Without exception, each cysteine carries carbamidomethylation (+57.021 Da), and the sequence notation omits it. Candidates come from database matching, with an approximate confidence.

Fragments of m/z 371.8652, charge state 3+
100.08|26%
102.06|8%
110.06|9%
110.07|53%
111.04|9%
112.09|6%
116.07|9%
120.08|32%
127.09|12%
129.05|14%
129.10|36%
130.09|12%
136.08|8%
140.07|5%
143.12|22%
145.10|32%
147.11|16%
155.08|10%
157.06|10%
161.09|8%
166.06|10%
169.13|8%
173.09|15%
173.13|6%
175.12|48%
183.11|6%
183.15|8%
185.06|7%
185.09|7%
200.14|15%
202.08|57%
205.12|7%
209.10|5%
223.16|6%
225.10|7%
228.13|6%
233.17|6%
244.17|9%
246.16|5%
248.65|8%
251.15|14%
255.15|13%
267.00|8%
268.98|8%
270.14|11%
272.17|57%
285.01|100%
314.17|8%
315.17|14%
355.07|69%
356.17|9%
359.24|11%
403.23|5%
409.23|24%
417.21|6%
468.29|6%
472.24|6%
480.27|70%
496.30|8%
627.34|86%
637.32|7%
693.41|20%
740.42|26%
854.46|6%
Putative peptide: ATSNLFAHPR, very strong
Mods: none | Molecular formula: C49H76N16O14 | Mass error: +1.0 ppm | Explained intensity: 51% | Bonds covered: 8 of 9 | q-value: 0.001 | Protein: Xylose isomerase (DPMN_174954, A0A9D4E4B6) | Neutral mass: 1112.574 Da | Peptide ends: one end was not made by the enzyme | Stretches of unproven order: A1-T2
Fragment assignments: y5 at 627.34, y4 at 480.27, y2 at 272.17, internal SN at 202.08, immonium H at 110.07, y1 at 175.12, immonium F at 120.08, a2 at 145.10, y6 at 740.42, y3 at 409.23, b2 at 173.09, internal NL-CO at 200.14, internal SNL at 315.17, y2-NH3 at 255.15, b2-H2O at 155.08, internal FAH at 356.17, y5(2+) at 314.17, y3(2+) at 205.12, y7 at 854.46, immonium R-NH3 at 112.09, internal NL at 228.13, internal AH at 209.10

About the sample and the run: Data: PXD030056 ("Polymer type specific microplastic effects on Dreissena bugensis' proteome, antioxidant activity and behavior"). Material from Dreissena rostriformis bugensis was analysed. Conditions of this sample: material: digestive gland. The peptides come from proteins digested with trypsin. The measurements were made on Q Exactive HF-X.